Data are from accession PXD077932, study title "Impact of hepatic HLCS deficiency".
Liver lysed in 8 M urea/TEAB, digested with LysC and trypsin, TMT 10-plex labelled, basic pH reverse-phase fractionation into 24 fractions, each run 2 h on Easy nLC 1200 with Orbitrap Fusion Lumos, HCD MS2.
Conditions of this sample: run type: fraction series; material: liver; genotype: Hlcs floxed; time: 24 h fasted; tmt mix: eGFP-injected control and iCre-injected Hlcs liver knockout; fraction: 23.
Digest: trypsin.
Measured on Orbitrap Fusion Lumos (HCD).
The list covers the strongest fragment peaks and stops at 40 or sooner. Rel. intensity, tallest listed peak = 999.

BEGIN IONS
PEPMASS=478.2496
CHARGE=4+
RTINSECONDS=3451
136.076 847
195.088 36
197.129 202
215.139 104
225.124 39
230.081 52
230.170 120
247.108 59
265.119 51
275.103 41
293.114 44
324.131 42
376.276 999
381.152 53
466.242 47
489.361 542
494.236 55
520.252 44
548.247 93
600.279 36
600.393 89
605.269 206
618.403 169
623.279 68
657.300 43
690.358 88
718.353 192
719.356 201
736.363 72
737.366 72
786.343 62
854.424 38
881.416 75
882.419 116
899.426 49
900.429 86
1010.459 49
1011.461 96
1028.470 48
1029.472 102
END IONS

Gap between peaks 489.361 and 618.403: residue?
Observed 129.042, residue mass 129.043, matched to glutamate (E).

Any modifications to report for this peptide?
Yes; a TMT 6/10/11-plex tag on K14.

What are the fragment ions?
imm. Y	136.076
internal-HG	195.088
a2+	215.139
b2-H2O+	225.124
intact tag	230.170
internal-YT-H2O	247.108
internal-YT	265.119
internal-YE-H2O	275.103
internal-YE	293.114
internal-GEH	324.131
y1+	376.276
internal-GEHG	381.152
y2+	489.361
b5-H2O+	548.247
y3-H2O+	600.393
b6-H2O+	605.269
y3+	618.403
b6+	623.279
b7-H2O+	718.353
b7+	736.363
b8-H2O+	881.416
b8+	899.426
b9-H2O+	1010.459
b9+	1028.470

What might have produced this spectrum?
ELGEHGLYEYTELK[TMT6plex] [99%]

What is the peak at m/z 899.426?
The peak at m/z 899.426 belongs to b8+, i.e. the first 8 residues (ELGEHGLY), charge 1+.